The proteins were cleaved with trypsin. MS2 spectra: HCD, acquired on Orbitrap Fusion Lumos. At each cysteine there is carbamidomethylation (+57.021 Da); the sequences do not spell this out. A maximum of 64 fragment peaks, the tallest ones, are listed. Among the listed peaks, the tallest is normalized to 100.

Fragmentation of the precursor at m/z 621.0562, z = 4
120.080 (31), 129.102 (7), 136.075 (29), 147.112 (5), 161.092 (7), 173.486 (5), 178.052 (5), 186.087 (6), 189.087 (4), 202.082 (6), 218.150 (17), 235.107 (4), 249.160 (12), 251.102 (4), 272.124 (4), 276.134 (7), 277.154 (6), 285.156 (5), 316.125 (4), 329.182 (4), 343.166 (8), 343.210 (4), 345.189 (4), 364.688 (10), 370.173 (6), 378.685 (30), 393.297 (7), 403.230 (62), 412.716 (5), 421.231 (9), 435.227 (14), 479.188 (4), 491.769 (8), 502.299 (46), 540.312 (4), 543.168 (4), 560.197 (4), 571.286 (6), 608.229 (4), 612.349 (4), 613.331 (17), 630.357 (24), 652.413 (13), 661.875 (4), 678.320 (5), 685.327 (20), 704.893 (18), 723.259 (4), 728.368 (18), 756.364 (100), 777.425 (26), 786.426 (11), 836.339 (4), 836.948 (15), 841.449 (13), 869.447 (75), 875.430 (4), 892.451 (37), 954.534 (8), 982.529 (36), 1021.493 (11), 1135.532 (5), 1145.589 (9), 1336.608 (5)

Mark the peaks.
147.112 y1 +K, 218.150 y2 +A, 403.230 y4 +GQ, 502.299 y5 +V, 630.357 y6 +Q, 777.425 y7 +F, 892.451 y8 +D, 1021.493 y9 +E, 1135.532 y10 +N, 1336.608 y12 +SN, 189.087 b2 +TS, 345.189 b3 +R, 571.286 b5 +PE, 685.327 b6 +N, 343.166 b6^2+, 756.364 b7 +A, 378.685 b7^2+, 869.447 b8 +I, 435.227 b8^2+, 982.529 b9 +I, 491.769 b9^2+, 1145.589 b10 +Y, 129.102 y1-18, 329.182 y3-17, 613.331 y6-17, 875.430 y8-17, 370.173 b7-17^2+, 161.092 a2, 728.368 a7, 841.449 a8, 954.534 a9, 186.087 int NA, 202.082 int SN, 249.160 int IY-28, 251.102 int YS, 276.134 int FQ, 277.154 int IY, 285.156 int QVG, 316.125 int SNN, 479.188 int YSNN, 120.080 F immonium, 136.075 Y immonium

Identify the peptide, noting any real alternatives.
1. TSRPENAIIYSNNEDFQVGQAK (very strong, 99%)

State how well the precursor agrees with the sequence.
The deviation from the calculated m/z of 621.0556 is +1.0 ppm.

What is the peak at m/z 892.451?
The annotation at m/z 892.451 is y8, which stands for the last 8 residues (DFQVGQAK), charge 1+.